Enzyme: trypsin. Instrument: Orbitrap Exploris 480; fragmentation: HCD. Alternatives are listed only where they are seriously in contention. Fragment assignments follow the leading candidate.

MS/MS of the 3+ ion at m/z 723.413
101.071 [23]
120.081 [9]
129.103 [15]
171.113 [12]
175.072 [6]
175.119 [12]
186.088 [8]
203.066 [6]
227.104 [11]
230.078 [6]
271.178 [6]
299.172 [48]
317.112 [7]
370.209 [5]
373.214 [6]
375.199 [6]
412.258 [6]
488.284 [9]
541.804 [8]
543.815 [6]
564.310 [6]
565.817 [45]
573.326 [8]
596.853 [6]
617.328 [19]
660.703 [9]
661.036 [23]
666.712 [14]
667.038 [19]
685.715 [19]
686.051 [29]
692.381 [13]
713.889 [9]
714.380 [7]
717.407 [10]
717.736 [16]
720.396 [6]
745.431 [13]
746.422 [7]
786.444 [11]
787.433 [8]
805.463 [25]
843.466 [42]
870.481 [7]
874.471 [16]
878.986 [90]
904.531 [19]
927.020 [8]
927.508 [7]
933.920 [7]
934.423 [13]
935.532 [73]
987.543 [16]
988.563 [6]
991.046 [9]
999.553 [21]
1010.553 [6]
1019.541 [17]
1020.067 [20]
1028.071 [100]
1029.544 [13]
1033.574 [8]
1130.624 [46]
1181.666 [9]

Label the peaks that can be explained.
- 101.071: imm Q
- 171.113: b2
- 175.119: y1
- 186.088: GQ internal
- 271.178: a3
- 299.172: b3
- 370.209: GQLA internal
- 373.214: y6²⁺
- 375.199: y3
- 412.258: b4
- 488.284: y4
- 541.804: b10²⁺
- 543.815: y9²⁺
- 617.328: y5
- 666.712: y17³⁺
- 685.715: y18³⁺
- 686.051: y18³⁺ isotope
- 717.407: precursor-H2O³⁺
- 717.736: precursor-NH3³⁺
- 745.431: y6
- 786.444: y13²⁺
- 843.466: y14²⁺
- 870.481: y15-NH3²⁺
- 874.471: y7
- 878.986: y15²⁺
- 927.020: y16-NH3²⁺
- 935.532: y16²⁺
- 987.543: y8
- 988.563: b18-H2O²⁺
- 991.046: y17-NH3²⁺
- 999.553: y17²⁺
- 1019.541: y18-NH3²⁺
- 1028.071: y18²⁺
- 1181.666: b11

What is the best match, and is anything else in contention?
IGQLANSIREVLEKELAER, probability 0.99
Apparently also in the isolation window: DGGSPEVIQEIFR [z=2] - b3 230.078, b4 317.112, y6 805.463, y7 904.531, y8 1033.574, y9 1130.624